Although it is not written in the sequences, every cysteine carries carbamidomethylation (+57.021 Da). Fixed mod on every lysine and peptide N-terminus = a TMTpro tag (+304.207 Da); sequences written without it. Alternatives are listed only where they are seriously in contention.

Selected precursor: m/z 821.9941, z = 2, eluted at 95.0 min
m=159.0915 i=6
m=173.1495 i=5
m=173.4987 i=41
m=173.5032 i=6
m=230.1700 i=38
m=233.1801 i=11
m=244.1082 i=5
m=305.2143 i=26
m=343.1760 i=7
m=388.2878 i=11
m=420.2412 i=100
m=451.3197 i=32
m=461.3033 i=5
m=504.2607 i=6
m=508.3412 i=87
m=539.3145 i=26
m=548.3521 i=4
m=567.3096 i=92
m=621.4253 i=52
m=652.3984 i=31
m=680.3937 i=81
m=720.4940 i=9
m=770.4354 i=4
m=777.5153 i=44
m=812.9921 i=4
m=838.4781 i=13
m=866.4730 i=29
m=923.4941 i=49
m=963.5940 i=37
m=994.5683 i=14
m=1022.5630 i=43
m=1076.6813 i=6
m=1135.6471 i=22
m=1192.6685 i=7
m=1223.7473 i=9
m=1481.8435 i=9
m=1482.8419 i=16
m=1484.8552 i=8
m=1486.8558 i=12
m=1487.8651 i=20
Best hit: DFIWGVIGK (99%)
Elemental formula: C67[13C]14H125N13[15N]4O18; Monoisotopic mass: 1641.9740 Da; Precursor error: -0.2 ppm; Bonds covered: 8 of 8; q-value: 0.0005; From protein: Protein kinase C epsilon type (Prkce, P09216); Protein positions: 188-196; Observed mass: 1641.974 Da; Order not fixed by the main ion series: none
Explained peaks:
m=159.0915 i=6 = W immonium
m=173.1495 i=5 = ?
m=173.4987 i=41 = ?
m=173.5032 i=6 = ?
m=230.1700 i=38 = ?
m=233.1801 i=11 = ?
m=244.1082 i=5 = internal-WG
m=305.2143 i=26 = whole tag
m=343.1760 i=7 = internal-WGV
m=388.2878 i=11 = ?
m=420.2412 i=100 = b1
m=451.3197 i=32 = y1
m=461.3033 i=5 = ?
m=504.2607 i=6 = internal-FIWG
m=508.3412 i=87 = y2
m=539.3145 i=26 = a2
m=548.3521 i=4 = ?
m=567.3096 i=92 = b2
m=621.4253 i=52 = y3
m=652.3984 i=31 = a3
m=680.3937 i=81 = b3
m=720.4940 i=9 = y4
m=770.4354 i=4 = ?
m=777.5153 i=44 = y5
m=812.9921 i=4 = p-H2O²⁺
m=838.4781 i=13 = a4
m=866.4730 i=29 = b4
m=923.4941 i=49 = b5
m=963.5940 i=37 = y6
m=994.5683 i=14 = a6
m=1022.5630 i=43 = b6
m=1076.6813 i=6 = y7
m=1135.6471 i=22 = b7
m=1192.6685 i=7 = b8
m=1223.7473 i=9 = y8
m=1481.8435 i=9 = ?
m=1482.8419 i=16 = ?
m=1484.8552 i=8 = ?
m=1486.8558 i=12 = ?
m=1487.8651 i=20 = ?

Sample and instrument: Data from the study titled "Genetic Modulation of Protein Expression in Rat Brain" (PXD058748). Organism: Rattus norvegicus. Conditions of this sample: material: whole brain. Cleavage enzyme: trypsin. Precursors were fragmented using HCD; instrument: Orbitrap Fusion.